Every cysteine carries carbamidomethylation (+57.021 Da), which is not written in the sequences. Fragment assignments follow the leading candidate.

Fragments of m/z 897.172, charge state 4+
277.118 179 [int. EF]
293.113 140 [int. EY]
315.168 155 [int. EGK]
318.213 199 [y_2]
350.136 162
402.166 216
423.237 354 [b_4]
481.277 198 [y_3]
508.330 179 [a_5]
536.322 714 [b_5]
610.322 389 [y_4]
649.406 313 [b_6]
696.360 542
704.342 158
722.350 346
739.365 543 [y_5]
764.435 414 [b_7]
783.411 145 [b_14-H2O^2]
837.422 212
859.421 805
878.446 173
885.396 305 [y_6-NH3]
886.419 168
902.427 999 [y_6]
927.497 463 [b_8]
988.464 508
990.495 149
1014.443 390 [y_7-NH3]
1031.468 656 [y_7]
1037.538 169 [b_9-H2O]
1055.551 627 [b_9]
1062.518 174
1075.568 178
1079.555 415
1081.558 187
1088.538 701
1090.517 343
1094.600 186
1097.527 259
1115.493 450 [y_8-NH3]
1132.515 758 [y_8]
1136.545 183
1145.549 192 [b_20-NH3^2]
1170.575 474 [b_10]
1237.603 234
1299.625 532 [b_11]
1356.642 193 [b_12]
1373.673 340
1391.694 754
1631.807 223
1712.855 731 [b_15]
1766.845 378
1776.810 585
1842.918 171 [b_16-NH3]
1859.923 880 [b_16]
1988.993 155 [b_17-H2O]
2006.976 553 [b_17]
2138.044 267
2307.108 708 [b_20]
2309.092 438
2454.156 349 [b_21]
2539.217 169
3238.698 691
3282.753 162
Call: IATHILDYQDEGKVEFFEGNFTEYEEYK[Carbamyl]K
Match confidence: fairly high
Modifications: carbamylation on K28
Molecular formula: C164H233N37O54
Calculated mass: 3584.6624 Da
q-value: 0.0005
Neutral mass: 3584.659 Da
Residues the ladder does not order: I1-H4, K13-E15, E18-N20, K28-K29

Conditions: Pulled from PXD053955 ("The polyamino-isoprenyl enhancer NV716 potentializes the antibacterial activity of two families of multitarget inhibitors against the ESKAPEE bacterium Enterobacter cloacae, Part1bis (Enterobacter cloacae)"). Organism(s): Enterobacter cloacae. Sample details: strain: ATCC 23355; material: cell lysate; extract: streptavidin enrichment of click-labelled proteins. Protease: trypsin. Tandem mass spectra were obtained on Q Exactive Plus. Fragment m/z values are singly charged equivalents where a charge could be assigned, and as recorded otherwise.